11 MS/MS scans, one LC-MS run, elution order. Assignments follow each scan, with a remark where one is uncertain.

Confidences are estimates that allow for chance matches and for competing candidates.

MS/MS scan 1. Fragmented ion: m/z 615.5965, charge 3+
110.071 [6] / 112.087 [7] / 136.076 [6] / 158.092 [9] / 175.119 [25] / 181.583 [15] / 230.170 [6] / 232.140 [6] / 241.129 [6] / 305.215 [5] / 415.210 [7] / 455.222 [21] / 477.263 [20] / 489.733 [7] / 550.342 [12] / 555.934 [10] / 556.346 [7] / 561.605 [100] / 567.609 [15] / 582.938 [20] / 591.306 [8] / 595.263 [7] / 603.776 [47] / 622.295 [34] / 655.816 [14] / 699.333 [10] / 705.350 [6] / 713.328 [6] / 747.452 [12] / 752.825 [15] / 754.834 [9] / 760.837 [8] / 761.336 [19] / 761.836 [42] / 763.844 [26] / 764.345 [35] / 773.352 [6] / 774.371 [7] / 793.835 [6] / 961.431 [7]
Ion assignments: y1 +R at 175.119; b2 +(+304.21)-GD at 477.263; b3 +N at 591.306; b4 +N at 705.350; y1-NH3 at 158.092; b5-H2O at 774.371; b11-H3PO4 2+ at 713.328; precursor-H3PO4 3+ at 582.938; immonium R-NH3 at 112.087; immonium Y at 136.076; cleaved tag at 305.215
Top hit: (+304.21)-GDNNSMRGGYS(+79.97)M(+15.99)R (45%); (+304.21)-GDNNS(+79.97)MRGGYSM(+15.99)R (35%); (+304.21)-GDNNSM(+15.99)RGGY(+79.97)SMR (5%)
Same sequence; the site is what is uncertain.

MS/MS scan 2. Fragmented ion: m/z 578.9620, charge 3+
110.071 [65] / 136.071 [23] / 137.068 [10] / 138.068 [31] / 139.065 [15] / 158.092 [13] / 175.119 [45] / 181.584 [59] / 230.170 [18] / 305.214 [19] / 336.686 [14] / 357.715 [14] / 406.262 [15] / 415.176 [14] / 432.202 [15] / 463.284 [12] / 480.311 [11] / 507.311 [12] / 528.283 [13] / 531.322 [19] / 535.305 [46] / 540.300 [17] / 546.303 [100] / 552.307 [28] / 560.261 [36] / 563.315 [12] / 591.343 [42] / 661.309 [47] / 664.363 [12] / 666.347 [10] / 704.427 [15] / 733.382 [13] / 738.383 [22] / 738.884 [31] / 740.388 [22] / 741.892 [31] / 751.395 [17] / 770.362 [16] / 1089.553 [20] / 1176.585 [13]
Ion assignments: y1 +R at 175.119; y5 at 563.315; y6 +T at 664.363; y7 +S at 751.395; y1-NH3 at 158.092; y7-H2O at 733.382; y11-H3PO4 at 1089.553; y12-H3PO4 at 1176.585; b2-NH3 at 531.322; b4-H3PO4 2+ at 357.715; precursor-H3PO4 3+ at 546.303; cleaved tag at 305.214
Top hit: (+304.21)-RSPS(+79.97)TASTSTSLR (85%); (+304.21)-RS(+79.97)PSTASTSTSLR (5%)
Same sequence; the site is what is uncertain.
Modified residues: a TMTpro tag on the N-terminus and phosphorylation on S4

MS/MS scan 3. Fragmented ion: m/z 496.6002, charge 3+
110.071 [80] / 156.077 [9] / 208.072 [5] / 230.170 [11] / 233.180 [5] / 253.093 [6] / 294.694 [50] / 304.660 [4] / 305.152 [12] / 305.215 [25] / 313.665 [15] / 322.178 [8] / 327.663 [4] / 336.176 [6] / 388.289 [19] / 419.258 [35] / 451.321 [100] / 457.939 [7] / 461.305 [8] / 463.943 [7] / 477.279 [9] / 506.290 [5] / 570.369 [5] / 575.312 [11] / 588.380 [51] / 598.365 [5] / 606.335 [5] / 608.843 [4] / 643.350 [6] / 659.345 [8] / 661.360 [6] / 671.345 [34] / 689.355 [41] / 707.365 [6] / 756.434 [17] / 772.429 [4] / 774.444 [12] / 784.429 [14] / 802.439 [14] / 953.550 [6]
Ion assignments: y1 +K(+304.21) at 451.321; y2 +H at 588.380; y2 2+ at 294.694; b1 +(+304.21)-N at 419.258; b2 +S at 506.290; y2-H2O at 570.369; b3-H3PO4 at 575.312; b4-H3PO4 at 689.355; b5-H3PO4 at 802.439; precursor-H3PO4 3+ at 463.943; immonium H at 110.071; cleaved tag at 305.215
Top hit: (+304.21)-NSS(+79.97)NIHK(+304.21) (95%)
Modified residues: a TMTpro tag on the N-terminus, phosphorylation on S3 and a TMTpro tag on K7

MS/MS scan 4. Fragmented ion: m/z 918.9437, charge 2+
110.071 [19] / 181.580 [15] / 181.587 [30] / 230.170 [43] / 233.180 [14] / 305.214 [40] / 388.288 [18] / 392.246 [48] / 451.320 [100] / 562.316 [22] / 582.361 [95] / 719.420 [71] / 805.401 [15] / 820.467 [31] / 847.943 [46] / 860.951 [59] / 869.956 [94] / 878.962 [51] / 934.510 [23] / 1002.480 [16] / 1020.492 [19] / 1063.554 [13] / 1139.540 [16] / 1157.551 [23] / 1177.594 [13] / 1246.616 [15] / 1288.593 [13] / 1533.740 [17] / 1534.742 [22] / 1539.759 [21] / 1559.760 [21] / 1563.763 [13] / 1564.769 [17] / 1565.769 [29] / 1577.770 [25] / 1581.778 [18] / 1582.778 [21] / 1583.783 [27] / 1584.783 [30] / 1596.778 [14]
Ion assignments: y1 +K(+304.21) at 451.320; y2 +M at 582.361; y3 +H at 719.420; y4 +T at 820.467; y5 +N at 934.510; y6 +E at 1063.554; y7 +N at 1177.594; b1 +(+304.21)-S at 392.246; y8-H3PO4 at 1246.616; b3-H3PO4 at 562.316; b5-H3PO4 at 805.401; b7-H3PO4 at 1020.492; b8-H3PO4 at 1157.551; b9-H3PO4 at 1288.593; precursor-H3PO4 2+ at 869.956; immonium H at 110.071; cleaved tag at 305.214
Top hit: (+304.21)-STS(+79.97)NENTHMK(+304.21) (95%)
Modified residues: a TMTpro tag on the N-terminus, phosphorylation on S3 and a TMTpro tag on K10

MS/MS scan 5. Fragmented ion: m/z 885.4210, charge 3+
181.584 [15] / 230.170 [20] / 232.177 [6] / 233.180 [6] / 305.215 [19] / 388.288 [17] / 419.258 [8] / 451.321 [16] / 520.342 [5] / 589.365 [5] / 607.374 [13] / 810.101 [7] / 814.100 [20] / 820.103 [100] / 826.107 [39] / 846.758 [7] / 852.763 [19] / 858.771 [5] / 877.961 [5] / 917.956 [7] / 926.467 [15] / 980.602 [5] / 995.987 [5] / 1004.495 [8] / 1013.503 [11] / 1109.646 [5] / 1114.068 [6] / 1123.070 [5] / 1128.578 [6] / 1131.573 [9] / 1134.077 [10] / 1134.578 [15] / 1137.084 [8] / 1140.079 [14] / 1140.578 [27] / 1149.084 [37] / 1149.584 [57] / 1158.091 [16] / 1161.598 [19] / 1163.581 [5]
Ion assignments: y1 +K(+304.21) at 451.321; b1 +(+304.21)-N at 419.258; b3 +K(+304.21)E at 980.602; b4 +E at 1109.646; y2-H3PO4 at 520.342; y3-H3PO4 at 607.374; b10-H3PO4 2+ at 926.467; precursor-H3PO4 3+ at 852.763; cleaved tag at 305.215
Top hit: (+304.21)-NK(+304.21)EENC(+57.02)QS(+79.97)RDSS(+79.97)K(+304.21) (80%); (+304.21)-NK(+304.21)EENC(+57.02)QS(+79.97)RDS(+79.97)SK(+304.21) (10%)
Same sequence; the site is what is uncertain.

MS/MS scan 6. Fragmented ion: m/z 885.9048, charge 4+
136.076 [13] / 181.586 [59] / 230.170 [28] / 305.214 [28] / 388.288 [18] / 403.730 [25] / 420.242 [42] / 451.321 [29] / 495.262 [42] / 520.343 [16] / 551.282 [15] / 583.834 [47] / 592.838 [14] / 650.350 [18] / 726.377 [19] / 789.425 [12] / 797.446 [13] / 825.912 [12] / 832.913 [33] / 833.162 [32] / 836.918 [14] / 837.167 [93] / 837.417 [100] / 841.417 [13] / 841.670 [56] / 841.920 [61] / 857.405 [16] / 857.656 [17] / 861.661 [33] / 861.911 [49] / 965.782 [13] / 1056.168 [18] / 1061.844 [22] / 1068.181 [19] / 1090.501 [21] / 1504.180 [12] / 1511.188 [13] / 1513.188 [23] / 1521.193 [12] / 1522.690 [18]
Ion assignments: y1 +K(+304.21) at 451.321; b1 +(+304.21)-D at 420.242; b2 +M at 551.282; b3 +V at 650.350; b4 2+ +R at 403.730; y2-H3PO4 at 520.343; y4-H3PO4 at 797.446; y7-H3PO4 2+ at 583.834; b4-NH3 at 789.425; b6-H3PO4 2+ at 495.262; immonium Y at 136.076; cleaved tag at 305.214
Top hit: (+304.21)-DMVRNS(+79.97)YNNNNNNNIDVNRYNS(+79.97)K(+304.21) (90%)
Modified residues: a TMTpro tag on the N-terminus, phosphorylation on S6, phosphorylation on S22 and a TMTpro tag on K23

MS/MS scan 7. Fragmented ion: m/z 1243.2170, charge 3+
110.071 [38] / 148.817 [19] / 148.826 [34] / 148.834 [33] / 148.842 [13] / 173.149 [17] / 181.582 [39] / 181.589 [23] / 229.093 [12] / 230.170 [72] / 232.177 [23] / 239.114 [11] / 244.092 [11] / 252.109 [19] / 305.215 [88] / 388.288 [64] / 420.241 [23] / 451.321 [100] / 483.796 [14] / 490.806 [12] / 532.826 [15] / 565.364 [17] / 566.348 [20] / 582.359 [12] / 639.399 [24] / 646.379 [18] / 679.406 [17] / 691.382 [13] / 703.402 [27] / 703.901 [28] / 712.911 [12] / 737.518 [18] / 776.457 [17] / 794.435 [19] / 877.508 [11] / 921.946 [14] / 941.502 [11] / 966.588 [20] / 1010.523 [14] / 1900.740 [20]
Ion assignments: y1 +K(+304.21) at 451.321; y2 +D at 566.348; y4 +NN at 794.435; y5 +F at 941.502; b1 +(+304.21)-K(+304.21) at 737.518; b3 +ND at 966.588; b3 2+ at 483.796; y6-H3PO4 at 1010.523; immonium H at 110.071; cleaved tag at 305.215
Top hit: (+304.21)-K(+304.21)NDS(+79.97)FEDANDDTHNVNDS(+79.97)FNNDK(+304.21) (75%); (+304.21)-K(+304.21)NDSFEDANDDT(+79.97)HNVNDS(+79.97)FNNDK(+304.21) (15%)
Same sequence; the site is what is uncertain.

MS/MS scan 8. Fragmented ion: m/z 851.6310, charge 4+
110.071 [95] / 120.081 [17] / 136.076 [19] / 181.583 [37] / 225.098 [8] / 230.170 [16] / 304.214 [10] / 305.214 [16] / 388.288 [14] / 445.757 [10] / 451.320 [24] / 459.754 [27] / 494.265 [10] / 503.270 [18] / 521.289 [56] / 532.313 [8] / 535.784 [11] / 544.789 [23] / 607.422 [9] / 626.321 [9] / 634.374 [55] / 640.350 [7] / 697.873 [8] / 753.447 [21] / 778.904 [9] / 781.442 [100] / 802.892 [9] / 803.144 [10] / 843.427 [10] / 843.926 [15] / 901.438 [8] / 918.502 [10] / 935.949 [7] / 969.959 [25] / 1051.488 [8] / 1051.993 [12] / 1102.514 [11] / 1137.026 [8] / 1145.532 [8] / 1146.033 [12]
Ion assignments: y1 +K(+304.21) at 451.320; y2 +R at 607.422; y2 2+ at 304.214; y6 2+ at 532.313; y8 2+ +SE at 640.350; y10 2+ +YN at 778.904; y11 2+ +E at 843.427; b2 +(+304.21)-TD at 521.289; b3 +L at 634.374; b4 +F at 781.442; b5 +H at 918.502; b5 2+ at 459.754; b6-H3PO4 2+ at 494.265; b7-H3PO4 2+ at 544.789; b8-H3PO4 2+ at 626.321; a4 at 753.447; immonium H at 110.071; immonium F at 120.081; immonium Y at 136.076; cleaved tag at 305.214; y11 2+ iso1 at 843.926
Top hit: (+304.21)-TDLFHS(+79.97)TYSS(+79.97)DEYNSEVQNDRK(+304.21) (40%); (+304.21)-TDLFHS(+79.97)TYS(+79.97)SDEYNSEVQNDRK(+304.21) (30%); (+304.21)-TDLFHST(+79.97)YSS(+79.97)DEYNSEVQNDRK(+304.21) (10%); (+304.21)-TDLFHST(+79.97)YS(+79.97)SDEYNSEVQNDRK(+304.21) (10%)
Same sequence; the site is what is uncertain.

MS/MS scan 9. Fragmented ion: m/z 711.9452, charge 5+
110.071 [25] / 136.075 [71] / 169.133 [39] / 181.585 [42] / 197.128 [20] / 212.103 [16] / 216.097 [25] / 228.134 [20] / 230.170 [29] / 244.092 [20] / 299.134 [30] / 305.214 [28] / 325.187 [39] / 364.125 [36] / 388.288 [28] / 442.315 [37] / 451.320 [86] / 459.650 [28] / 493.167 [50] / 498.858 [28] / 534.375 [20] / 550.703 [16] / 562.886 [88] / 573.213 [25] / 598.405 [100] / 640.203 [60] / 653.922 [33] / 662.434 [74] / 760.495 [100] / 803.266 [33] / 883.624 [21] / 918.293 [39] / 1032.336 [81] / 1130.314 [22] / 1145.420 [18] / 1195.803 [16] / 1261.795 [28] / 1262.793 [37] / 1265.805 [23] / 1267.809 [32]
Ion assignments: y1 +K(+304.21) at 451.320; y2 +K(+304.21) at 883.624; y2 2+ at 442.315; y3 2+ +I at 498.858; y4 2+ +A at 534.375; y5 2+ +G at 562.886; y6 +A at 1195.803; y6 2+ at 598.405; y7 2+ +Q at 662.434; y9 2+ +PV at 760.495; b8 at 1130.314; y7-NH3 2+ at 653.922; b3-H3PO4 at 364.125; b4-H3PO4 at 493.167; b5-H3PO4 at 640.203; b6-H3PO4 at 803.266; b7-H3PO4 at 918.293; b7-H3PO4 2+ at 459.650; b8-H3PO4 at 1032.336; b9-H3PO4 at 1145.420; b9-H3PO4 2+ at 573.213; internal PV-CO at 169.133; internal PV at 197.128; internal SQ at 216.097; internal NI at 228.134; internal DAG at 244.092; internal PVQ at 325.187; immonium H at 110.071; immonium Y at 136.075; cleaved tag at 305.214
Top hit: (+42.01)-S(+79.97)DHEM(+15.99)YDNIDAGASQTYPVQAGAIK(+304.21)K(+304.21) (99%)
Modified residues: acetylation on the N-terminus, phosphorylation on S1, oxidation on M5, a TMTpro tag on K25 and a TMTpro tag on K26

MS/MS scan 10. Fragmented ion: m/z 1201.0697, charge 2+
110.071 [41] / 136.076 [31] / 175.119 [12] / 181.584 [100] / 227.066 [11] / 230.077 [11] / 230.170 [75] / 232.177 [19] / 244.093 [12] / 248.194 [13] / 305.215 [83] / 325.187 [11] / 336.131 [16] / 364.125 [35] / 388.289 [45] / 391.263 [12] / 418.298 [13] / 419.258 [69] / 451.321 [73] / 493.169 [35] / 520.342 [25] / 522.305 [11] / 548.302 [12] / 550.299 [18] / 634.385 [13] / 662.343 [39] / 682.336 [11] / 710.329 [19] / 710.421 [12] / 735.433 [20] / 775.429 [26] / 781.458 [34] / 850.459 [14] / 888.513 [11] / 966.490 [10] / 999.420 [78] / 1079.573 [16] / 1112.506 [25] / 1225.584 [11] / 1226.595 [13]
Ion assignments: y1 +K(+304.21) at 451.321; b1 +(+304.21)-N at 419.258; b2 +M at 550.299; b3 +C(+57.02) at 710.329; b6 +SSD at 999.420; b7 +I at 1112.506; b8 +I at 1225.584; y2-H3PO4 at 520.342; y3-H3PO4 at 634.385; y4-H3PO4 at 735.433; y5-H3PO4 at 850.459; a1 at 391.263; a2 at 522.305; a3 at 682.336; cleaved tag at 305.215; b8 iso1 at 1226.595
Top hit: (+304.21)-NMC(+57.02)SSDIILDDTNS(+79.97)K(+304.21) (99%)
Modified residues: a TMTpro tag on the N-terminus, carbamidomethylation on C3, phosphorylation on S14 and a TMTpro tag on K15

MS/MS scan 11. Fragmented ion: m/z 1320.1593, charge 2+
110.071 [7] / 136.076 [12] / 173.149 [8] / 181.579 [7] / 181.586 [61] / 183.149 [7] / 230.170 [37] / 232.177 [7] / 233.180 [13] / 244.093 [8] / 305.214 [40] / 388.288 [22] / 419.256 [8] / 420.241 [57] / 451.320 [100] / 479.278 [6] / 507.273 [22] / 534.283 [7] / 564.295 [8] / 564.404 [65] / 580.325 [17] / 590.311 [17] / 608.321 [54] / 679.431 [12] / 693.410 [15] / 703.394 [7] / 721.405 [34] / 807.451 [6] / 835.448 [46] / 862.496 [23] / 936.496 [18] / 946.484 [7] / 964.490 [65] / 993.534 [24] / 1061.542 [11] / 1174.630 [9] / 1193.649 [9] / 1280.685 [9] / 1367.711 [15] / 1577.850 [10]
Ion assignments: y1 +K(+304.21) at 451.320; y2 +I at 564.404; y3 +D at 679.431; b1 +(+304.21)-D at 420.241; b2 +S at 507.273; b3 +T at 608.321; b4 +L at 721.405; b5 +N at 835.448; b6 +E at 964.490; b7 +P at 1061.542; b8 +I at 1174.630; y5-H3PO4 at 862.496; y6-H3PO4 at 993.534; y8-H3PO4 at 1193.649; y9-H3PO4 at 1280.685; y10-H3PO4 at 1367.711; y12-H3PO4 at 1577.850; b3-H2O at 590.311; b4-H2O at 703.394; b6-H2O at 946.484; a2 at 479.278; a3 at 580.325; a4 at 693.410; a5 at 807.451; a6 at 936.496; internal NE at 244.093; cleaved tag at 305.214
Top hit: (+304.21)-DSTLNEPISSSLMS(+79.97)NDIK(+304.21) (99%)
Modified residues: a TMTpro tag on the N-terminus, phosphorylation on S14 and a TMTpro tag on K18

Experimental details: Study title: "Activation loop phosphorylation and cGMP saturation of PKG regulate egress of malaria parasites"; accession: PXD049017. Sample source (organism): Plasmodium falciparum 3D7. Saponin-lysed schizonts, urea extraction, LysC/trypsin digestion, TMTpro 18-plex labelling, SMOAC (TiO2 and Fe-NTA) phosphopeptide enrichment, high-pH reversed-phase fractionation; nanoLC on 50 cm EASY-Spray column, Orbitrap DDA with HCD MS2 and SPS MS3. Recorded for this sample: strain: 3D7; material: schizonts; treatment: compound 2 for 2 h then washout for 15 min; extract: phosphopeptides (SMOAC TiO2 and Fe-NTA), high pH reversed-phase fraction; tmt mix: PKG-GFP control, pkg T695A and pkg T695E lines (rapamycin treated), 3 biological x 2 technical replicates; fraction: 4. The digest was prepared with trypsin. Instrument: Orbitrap Eclipse; fragmentation: HCD.